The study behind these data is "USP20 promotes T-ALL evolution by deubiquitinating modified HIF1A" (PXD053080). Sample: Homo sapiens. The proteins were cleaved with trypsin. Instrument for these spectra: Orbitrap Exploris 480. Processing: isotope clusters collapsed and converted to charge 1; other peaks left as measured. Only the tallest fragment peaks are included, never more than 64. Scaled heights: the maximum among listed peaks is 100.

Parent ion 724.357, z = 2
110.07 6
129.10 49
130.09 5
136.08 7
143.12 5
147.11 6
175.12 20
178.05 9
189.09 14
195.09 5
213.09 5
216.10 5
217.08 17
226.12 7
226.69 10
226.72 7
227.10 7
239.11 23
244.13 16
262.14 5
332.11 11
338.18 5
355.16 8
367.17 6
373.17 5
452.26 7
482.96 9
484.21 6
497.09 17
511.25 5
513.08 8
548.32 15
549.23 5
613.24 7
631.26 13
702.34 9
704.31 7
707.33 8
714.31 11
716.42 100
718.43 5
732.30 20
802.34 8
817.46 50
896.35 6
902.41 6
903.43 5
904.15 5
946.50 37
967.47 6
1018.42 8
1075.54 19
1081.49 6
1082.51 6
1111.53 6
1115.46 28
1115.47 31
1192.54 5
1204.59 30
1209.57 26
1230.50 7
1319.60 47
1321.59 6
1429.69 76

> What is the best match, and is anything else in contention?
KDEEETPAPIYR
Match probability: 99%

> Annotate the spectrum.
136.08 -> imm Y; 175.12 -> y1; 226.12 -> b2-H2O; 227.10 -> b2-NH3; 244.13 -> b2; 338.18 -> y2; 355.16 -> b3-H2O; 373.17 -> b3; 484.21 -> b4-H2O; 548.32 -> y4; 613.24 -> b5-H2O; 631.26 -> b5; 704.31 -> a6; 714.31 -> b6-H2O; 716.42 -> y6; 732.30 -> b6; 817.46 -> y7; 946.50 -> y8; 1075.54 -> y9; 1204.59 -> y10; 1319.60 -> y11

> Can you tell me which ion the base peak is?
At m/z 716.42 the ion is y6, which denotes the last 6 residues (PAPIYR), charge 1+.

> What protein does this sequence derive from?
E3 ubiquitin-protein ligase HERC2 (HERC2, O95714), residues 82 to 93.

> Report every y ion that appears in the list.
y1, y2, y4, y6, y7, y8, y9, y10 and y11.

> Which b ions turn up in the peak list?
b2, b3, b5 and b6.